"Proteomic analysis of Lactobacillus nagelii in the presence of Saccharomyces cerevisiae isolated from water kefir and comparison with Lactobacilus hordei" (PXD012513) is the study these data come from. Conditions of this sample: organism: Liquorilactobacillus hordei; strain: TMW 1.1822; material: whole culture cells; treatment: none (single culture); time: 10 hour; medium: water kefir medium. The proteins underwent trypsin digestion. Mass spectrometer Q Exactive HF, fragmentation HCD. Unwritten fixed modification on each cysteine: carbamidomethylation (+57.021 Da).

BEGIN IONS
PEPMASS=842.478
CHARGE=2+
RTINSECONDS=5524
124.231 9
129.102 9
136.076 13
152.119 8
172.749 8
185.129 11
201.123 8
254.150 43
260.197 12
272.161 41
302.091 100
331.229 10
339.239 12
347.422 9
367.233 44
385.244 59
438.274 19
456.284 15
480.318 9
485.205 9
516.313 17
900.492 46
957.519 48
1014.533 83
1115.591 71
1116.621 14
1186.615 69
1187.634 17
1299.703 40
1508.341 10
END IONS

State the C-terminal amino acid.
Lysine (K)

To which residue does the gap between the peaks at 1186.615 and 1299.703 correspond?
Gap of 113.088 observed, consistent with residue mass 113.084 for leucine or isoleucine (L/I).

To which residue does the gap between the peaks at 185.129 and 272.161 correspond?
Delta = 87.032; match: serine (S) (residue mass 87.032).

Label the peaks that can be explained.
y2 260.197
y3 331.229
y5 516.313
y9 900.492
y10 957.519
y11 1014.533
y12 1115.591
y13 1186.615
y14 1299.703
b2 185.129
b3 272.161
b4 385.244
y1-H2O 129.102
b3-H2O 254.150
b4-H2O 367.233
b5-H2O 480.318
SI internal 201.123

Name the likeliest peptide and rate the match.
IASILATGGPGMVNAALK
Chance of being right: 99%

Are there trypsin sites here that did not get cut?
It has none.

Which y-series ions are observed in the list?
y2, y3, y5, y9, y10, y11, y12, y13 and y14.

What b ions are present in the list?
b2, b3 and b4.

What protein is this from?
Aldehyde-alcohol dehydrogenase (BSQ50_04565, A0A3Q8D091, Liquorilactobacillus nagelii), residues 205 to 222 (not unique: other genes encoding it, 1).